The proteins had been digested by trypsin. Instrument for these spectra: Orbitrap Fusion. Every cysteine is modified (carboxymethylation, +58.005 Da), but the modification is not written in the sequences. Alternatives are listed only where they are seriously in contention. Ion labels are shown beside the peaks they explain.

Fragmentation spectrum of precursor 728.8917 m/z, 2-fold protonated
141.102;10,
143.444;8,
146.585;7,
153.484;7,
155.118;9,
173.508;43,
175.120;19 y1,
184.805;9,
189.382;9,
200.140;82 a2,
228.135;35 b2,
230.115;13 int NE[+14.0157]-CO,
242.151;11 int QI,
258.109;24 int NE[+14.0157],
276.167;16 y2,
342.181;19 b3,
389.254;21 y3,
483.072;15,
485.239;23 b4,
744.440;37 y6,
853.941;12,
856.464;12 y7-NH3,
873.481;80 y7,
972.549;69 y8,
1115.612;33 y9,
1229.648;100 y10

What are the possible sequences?
NINE[+14.0157]VENQILTR, 0.90

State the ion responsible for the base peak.
m/z 1229.648 represents y10, namely the last 10 residues (NEVENQILTR), charge 1+.